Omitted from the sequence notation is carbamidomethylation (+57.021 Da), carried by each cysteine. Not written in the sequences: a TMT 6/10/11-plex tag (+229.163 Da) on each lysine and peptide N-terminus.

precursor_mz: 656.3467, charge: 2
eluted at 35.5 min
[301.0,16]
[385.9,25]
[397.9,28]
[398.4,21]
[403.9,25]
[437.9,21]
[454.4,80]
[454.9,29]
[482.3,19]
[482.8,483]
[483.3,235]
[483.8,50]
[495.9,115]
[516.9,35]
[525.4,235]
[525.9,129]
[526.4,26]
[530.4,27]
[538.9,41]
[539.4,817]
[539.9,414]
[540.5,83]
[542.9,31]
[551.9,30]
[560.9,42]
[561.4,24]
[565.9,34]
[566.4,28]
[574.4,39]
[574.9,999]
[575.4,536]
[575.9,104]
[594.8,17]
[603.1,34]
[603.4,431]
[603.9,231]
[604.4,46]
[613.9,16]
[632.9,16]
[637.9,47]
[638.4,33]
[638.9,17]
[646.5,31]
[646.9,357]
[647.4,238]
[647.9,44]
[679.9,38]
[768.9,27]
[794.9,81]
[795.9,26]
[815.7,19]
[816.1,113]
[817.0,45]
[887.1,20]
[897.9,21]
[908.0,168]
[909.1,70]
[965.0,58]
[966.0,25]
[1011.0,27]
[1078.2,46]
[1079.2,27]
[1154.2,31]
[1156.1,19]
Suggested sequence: AHNQDLGLAGS
Confidence: 0.99
Could also be: none found
Chemical formula: C52[13C]4H91N16[15N]O19 | Calculated monoisotopic mass: 1310.6782 Da | Precursor mass error: +0.5 ppm | Matched intensity: 53% | Bond coverage: 10 of 10 | Measured neutral mass: 1310.679 Da | Peptide ends: one end was not made by the enzyme | Order not shown by the fragments: none
Peak labels: 403.9 = y5, 516.9 = y6, 1011.0 = y10, 437.9 = b2, 551.9 = b3, 679.9 = b4, 794.9 = b5, 908.0 = b6, 454.4 = b6²⁺, 965.0 = b7, 482.8 = b7²⁺, 1078.2 = b8, 539.4 = b8²⁺, 574.9 = b9²⁺, 603.4 = b10²⁺, 385.9 = y5-H2O, 646.9 = precursor-H2O²⁺, 795.9 = b5 M+1, 909.1 = b6 M+1, 966.0 = b7 M+1, 1079.2 = b8 M+1

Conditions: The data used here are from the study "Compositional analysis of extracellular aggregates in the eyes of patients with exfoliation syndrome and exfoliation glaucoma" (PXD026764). Species sampled: Homo sapiens. The sample: material: lens capsule; fraction: 17% acetonitrile elution step. Digestion enzyme: trypsin. The instrument in this experiment was Orbitrap Fusion; ions were fragmented by CID. Expect fragment mass errors of up to 0.5 m/z.